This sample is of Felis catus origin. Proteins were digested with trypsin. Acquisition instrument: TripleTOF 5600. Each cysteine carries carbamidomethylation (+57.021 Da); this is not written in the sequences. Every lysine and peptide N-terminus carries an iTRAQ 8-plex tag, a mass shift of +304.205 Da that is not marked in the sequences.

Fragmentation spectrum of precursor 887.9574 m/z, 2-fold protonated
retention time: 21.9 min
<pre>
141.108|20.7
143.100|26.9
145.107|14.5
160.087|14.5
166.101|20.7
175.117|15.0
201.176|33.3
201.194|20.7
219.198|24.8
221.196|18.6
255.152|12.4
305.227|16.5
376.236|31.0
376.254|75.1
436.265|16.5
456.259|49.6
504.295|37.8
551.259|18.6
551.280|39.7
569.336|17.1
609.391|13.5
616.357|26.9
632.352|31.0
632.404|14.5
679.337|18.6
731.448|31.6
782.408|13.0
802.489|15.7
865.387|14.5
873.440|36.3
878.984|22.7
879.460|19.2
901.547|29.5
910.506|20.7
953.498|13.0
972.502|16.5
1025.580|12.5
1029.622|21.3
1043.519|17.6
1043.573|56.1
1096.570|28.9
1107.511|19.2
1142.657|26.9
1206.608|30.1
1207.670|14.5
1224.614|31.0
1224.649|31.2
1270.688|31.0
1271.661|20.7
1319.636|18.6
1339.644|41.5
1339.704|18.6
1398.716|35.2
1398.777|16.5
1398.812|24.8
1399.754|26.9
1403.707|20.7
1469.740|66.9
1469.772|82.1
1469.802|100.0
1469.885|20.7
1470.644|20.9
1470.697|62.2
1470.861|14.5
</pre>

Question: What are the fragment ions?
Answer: 175.12 -> y1, 456.26 -> y4, 551.28 -> b2, 569.34 -> y5, 679.34 -> b3, 865.39 -> b5, 879.46 -> precursor-NH3²⁺, 910.51 -> y8, 1096.57 -> y10, 1107.51 -> b7, 1206.61 -> y11-H2O, 1224.65 -> y11, 1319.64 -> b9, 1339.64 -> y12, 1398.72 -> b10-H2O

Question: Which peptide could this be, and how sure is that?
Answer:
1) MDQGENQVLPSPR (almost certain)

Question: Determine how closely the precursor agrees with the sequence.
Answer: Theory gives m/z 887.9566; the error is then +0.9 ppm.

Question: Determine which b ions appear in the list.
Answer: b2, b3, b5, b7 and b9.

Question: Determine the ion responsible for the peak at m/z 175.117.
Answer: The ion y1 accounts for m/z 175.117: the last residue (R), charge 1+.

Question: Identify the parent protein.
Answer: Urea transporter 1 (A0ABI7XTL5), residues 320 to 332 (other genes whose proteins hold it: 2).